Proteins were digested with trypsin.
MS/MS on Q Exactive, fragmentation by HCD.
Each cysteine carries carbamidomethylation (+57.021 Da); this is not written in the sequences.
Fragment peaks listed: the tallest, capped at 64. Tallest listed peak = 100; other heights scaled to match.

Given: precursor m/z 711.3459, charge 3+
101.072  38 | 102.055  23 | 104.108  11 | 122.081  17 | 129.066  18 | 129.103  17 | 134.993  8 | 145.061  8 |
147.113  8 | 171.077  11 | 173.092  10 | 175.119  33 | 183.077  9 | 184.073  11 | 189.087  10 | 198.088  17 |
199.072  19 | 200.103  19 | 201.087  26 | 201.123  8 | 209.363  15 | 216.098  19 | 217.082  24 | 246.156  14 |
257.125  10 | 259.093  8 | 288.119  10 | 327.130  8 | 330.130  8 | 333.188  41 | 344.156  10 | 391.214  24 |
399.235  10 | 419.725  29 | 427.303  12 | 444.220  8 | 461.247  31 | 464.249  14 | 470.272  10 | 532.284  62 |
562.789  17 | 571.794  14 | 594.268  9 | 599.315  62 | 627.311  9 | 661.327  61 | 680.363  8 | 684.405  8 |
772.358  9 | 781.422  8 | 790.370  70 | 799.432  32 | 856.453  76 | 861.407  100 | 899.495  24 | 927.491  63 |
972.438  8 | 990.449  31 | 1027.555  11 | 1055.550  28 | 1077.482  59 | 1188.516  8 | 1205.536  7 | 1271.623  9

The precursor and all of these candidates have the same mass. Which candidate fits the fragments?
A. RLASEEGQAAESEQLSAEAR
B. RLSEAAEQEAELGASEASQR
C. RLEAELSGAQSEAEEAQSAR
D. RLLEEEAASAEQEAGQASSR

RLEAELSGAQSEAEEAQSAR, candidate C. b and y ions matched to peaks: 2 for A, 2 for B, 21 for C and 1 for D.

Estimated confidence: 0.99
What each peak is: y1 = 175.119; y2 = 246.156; y3 = 333.188; y4 = 461.247; y5 = 532.284; y6 = 661.327; y7 = 790.370; y8 = 861.407; y9 = 990.449; y10 = 1077.482; y11 = 1205.536; b3 = 399.235; b4 = 470.272; b5 = 599.315; b7 = 799.432; b8 = 856.453; b9 = 927.491; b9^2 = 464.249; b10 = 1055.550; b11^2 = 571.794; b12 = 1271.623; y4-NH3 = 444.220; y7-H2O = 772.358; y9-H2O = 972.438; y11-NH3 = 1188.516; y11-H2O^2 = 594.268; b7-H2O = 781.422; b7-H2O^2 = 391.214; b8-H2O^2 = 419.725; b11-H2O^2 = 562.789; b12-H2O^2 = 627.311; a9 = 899.495; a10 = 1027.555; internal-GA = 129.066; internal-SG = 145.061; internal-EA-CO = 173.092; internal-EA-H2O = 183.077; internal-SE-CO = 189.087; internal-QS-H2O = 198.088; internal-SE-H2O = 199.072; internal-AQ = 200.103; internal-EA = 201.087; internal-LS = 201.123; internal-QS = 216.098; internal-SE = 217.082; internal-GAQ = 257.125; internal-EE = 259.093; internal-SEA = 288.119; internal-EAE = 330.130; internal-SGAQ = 344.156; immonium Q = 101.072; immonium E = 102.055